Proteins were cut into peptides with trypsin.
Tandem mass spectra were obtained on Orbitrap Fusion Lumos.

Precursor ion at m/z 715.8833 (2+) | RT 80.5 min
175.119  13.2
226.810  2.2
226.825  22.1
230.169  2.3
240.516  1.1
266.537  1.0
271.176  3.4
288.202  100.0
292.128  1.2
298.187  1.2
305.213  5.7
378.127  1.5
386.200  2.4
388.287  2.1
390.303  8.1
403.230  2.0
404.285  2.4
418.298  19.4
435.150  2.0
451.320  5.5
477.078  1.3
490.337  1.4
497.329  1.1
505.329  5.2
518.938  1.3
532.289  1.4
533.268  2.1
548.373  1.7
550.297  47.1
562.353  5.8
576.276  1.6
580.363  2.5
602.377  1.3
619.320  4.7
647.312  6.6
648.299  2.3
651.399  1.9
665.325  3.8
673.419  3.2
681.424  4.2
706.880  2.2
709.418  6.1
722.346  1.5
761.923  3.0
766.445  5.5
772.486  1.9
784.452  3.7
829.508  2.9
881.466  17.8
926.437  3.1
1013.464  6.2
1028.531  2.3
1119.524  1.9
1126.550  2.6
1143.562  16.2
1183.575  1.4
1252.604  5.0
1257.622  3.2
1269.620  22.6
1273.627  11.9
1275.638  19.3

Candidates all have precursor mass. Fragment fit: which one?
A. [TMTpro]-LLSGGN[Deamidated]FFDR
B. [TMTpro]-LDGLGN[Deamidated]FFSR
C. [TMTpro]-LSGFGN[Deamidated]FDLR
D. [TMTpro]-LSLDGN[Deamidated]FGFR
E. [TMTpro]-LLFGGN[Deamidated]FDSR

Option C: [TMTpro]-LSGFGN[Deamidated]FDLR.

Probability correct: 99%
Assignments:
mz,ion
175.119,y1
271.176,y2-17
288.202,y2
292.128,internal SGF
305.213,cleaved tag
378.127,internal N[Deamidated]FD
386.200,y3-17
390.303,a1
403.230,y3
418.298,b1
435.150,internal GN[Deamidated]FD
505.329,b2
532.289,y4-18
533.268,y4-17
550.297,y4
562.353,b3
647.312,y5-18
648.299,y5-17
665.325,y5
681.424,a4
706.880,prec-18^2
709.418,b4
722.346,y6
766.445,b5
881.466,b6
926.437,y8
1013.464,y9
1028.531,b7
1143.562,b8